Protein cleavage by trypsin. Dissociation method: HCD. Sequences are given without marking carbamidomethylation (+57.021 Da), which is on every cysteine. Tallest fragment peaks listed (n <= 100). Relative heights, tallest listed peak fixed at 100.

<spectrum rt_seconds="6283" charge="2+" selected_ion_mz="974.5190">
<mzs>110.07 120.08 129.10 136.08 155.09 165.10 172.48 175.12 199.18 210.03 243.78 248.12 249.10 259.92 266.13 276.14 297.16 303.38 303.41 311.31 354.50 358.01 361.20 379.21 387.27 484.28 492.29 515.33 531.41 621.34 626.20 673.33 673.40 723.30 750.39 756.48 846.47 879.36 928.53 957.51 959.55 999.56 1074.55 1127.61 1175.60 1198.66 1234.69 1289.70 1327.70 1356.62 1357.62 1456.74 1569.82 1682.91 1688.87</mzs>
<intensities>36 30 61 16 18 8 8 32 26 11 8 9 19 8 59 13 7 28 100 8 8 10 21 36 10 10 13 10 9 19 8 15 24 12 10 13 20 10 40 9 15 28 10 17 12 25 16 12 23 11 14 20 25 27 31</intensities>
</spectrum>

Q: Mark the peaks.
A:
- 110.07: imm H
- 175.12: y1
- 248.12: b2-H2O
- 249.10: b2-NH3
- 266.13: b2
- 361.20: b3-H2O
- 379.21: b3
- 387.27: y3
- 484.28: int QILE
- 492.29: b4
- 515.33: y5
- 621.34: b5
- 750.39: b6
- 756.48: y7
- 928.53: y9
- 999.56: y10
- 1127.61: y11
- 1198.66: y12
- 1327.70: y13
- 1456.74: y14
- 1569.82: y15
- 1682.91: y16

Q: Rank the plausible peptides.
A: HQILEEAQAGDQLGALVR 0.99

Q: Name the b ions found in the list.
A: b2, b3, b4, b5 and b6.

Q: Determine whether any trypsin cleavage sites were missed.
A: None present.

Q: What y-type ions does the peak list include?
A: y1, y3, y5, y7, y9, y10, y11, y12, y13, y14, y15 and y16.